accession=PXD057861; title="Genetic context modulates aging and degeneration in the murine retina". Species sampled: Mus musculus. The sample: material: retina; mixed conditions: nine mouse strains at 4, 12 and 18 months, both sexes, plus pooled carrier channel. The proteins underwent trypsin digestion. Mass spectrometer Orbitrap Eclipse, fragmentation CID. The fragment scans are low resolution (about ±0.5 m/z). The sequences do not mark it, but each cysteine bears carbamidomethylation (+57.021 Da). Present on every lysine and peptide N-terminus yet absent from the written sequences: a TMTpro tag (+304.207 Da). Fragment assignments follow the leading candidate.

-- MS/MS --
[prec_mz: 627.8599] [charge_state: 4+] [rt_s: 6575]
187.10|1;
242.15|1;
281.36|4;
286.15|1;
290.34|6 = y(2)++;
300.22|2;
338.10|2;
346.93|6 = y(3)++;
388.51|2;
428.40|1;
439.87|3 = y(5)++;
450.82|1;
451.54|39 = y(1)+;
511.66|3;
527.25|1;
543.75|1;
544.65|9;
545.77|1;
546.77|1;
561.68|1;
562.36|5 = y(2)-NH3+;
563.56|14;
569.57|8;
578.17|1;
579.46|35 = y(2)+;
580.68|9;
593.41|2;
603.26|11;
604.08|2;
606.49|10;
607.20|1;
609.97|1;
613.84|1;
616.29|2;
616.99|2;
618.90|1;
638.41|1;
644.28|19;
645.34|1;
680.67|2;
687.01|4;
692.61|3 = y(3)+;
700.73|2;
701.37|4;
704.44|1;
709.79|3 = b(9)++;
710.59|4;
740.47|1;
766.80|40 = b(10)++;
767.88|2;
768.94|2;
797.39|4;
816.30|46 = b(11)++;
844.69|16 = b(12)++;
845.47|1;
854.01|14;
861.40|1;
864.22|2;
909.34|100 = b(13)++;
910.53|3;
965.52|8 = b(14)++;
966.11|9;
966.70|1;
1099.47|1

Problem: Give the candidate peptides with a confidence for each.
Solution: LLCEHQFSVIVGELQK
Match probability: 0.99
Next best: none close

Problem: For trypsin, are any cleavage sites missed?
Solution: No, none.

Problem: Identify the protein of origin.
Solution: Nuclear pore complex protein Nup155 (Nup155, Q99P88), residues 797 to 812.